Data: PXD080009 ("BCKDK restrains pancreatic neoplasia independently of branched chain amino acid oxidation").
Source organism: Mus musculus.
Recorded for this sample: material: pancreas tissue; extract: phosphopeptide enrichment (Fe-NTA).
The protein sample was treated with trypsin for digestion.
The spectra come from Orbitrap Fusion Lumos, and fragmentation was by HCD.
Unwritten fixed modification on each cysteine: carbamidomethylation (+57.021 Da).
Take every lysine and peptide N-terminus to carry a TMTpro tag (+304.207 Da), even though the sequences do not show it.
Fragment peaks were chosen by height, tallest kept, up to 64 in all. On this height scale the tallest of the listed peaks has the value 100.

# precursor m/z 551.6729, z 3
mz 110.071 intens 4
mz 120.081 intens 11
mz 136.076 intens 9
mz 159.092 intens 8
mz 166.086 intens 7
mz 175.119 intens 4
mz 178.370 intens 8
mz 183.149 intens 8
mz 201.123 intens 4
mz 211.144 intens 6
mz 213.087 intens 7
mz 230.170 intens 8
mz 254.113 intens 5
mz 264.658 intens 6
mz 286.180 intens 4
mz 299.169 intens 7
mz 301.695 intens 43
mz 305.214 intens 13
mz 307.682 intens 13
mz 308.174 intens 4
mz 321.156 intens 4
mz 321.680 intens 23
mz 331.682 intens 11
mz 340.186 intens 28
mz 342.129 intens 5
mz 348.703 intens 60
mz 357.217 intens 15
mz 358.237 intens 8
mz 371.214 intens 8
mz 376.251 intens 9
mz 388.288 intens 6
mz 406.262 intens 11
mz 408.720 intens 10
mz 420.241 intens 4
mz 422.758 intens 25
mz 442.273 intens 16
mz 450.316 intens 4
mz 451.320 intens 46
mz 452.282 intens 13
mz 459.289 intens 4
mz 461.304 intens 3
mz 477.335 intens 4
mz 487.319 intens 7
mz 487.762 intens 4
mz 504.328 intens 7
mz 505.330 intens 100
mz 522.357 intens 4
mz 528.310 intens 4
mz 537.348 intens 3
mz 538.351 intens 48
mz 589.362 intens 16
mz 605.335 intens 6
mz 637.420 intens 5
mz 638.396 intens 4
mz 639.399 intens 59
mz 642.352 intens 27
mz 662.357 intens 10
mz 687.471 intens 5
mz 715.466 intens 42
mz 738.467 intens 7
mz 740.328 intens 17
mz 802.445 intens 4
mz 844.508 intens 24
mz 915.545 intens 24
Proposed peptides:
* TVPIEAVTSK (0.99)
Calculated mass: 1652.0006 Da; Backbone bonds with an ion: 8 of 9; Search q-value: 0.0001; Protein: Src substrate cortactin (Cttn, Q60598); Residues: 337-346; Protein's organism: Mus musculus; Residues whose order the peaks leave open: P3-I4
Fragment ions: 183.15 internal PI-CO, 201.12 internal VT, 211.14 internal PI, 305.21 cleaved tag, 340.19 internal PIE, 406.26 b1, 451.32 y1, 477.34 a2, 487.32 b2-H2O, 505.33 b2, 538.35 y2, 639.40 y3, 687.47 a4, 715.47 b4, 738.47 y4, 844.51 b5, 915.55 b6